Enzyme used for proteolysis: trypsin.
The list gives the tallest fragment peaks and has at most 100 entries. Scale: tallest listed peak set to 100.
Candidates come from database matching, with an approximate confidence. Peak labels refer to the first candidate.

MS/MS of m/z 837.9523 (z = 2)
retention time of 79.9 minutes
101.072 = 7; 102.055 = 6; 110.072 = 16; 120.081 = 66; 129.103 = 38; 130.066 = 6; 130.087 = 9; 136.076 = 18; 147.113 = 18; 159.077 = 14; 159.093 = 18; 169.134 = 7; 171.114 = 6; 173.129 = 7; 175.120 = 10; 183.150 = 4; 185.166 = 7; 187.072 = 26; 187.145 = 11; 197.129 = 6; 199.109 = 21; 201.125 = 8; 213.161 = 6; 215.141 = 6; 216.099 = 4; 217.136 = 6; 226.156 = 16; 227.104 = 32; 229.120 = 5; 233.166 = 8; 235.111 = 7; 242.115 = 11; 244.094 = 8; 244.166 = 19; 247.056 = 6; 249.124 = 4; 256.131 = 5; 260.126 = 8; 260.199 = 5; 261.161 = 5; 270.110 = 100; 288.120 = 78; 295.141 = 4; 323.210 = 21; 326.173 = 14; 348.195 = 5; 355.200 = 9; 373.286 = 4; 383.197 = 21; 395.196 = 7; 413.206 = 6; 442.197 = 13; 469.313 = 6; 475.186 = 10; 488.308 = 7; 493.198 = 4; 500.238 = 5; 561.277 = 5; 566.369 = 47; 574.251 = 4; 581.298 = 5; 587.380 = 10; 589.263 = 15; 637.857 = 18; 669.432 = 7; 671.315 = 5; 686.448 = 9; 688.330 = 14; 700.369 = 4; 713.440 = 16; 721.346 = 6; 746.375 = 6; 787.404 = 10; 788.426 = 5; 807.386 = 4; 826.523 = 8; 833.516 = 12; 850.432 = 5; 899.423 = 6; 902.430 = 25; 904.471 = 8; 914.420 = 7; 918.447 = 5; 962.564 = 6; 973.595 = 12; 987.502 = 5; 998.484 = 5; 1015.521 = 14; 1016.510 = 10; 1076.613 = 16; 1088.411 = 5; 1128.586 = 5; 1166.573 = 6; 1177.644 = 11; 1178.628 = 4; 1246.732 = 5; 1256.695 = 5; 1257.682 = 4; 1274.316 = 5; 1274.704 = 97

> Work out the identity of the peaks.
| m/z | ion |
|---|---|
| 147.113 | y1+ |
| 260.199 | y2+ |
| 373.286 | y3+ |
| 488.308 | y4+ |
| 587.380 | y5+ |
| 686.448 | y6+ |
| 833.516 | y7+ |
| 962.564 | y8+ |
| 1076.613 | y9+ |
| 1177.644 | y10+ |
| 1274.704 | y11+ |
| 637.857 | y11++ |
| 187.072 | b2+ |
| 288.120 | b3+ |
| 129.103 | y1-H2O+ |
| 130.087 | y1-NH3+ |
| 1256.695 | y11-H2O+ |
| 1257.682 | y11-NH3+ |
| 270.110 | b3-H2O+ |
| 383.197 | b4-H2O+ |
| 581.298 | b6-H2O+ |
| 159.077 | a2+ |
| 260.126 | a3+ |
| 171.114 | internal PT-CO |
| 187.145 | internal TI-CO |
| 197.129 | internal TI-H2O |
| 199.109 | internal PT |
| 201.125 | internal DI-CO |
| 215.141 | internal TI |
| 216.099 | internal TN |
| 229.120 | internal DI |
| 244.094 | internal NE |
| 442.197 | internal PTNE |
| 589.263 | internal PTNEF |
| 688.330 | internal PTNEFV |
| 102.055 | Imm-E |
| 120.081 | Imm-F |

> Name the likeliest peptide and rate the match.
DATIPTNEFVVDIIK
ID confidence: very strong, 99%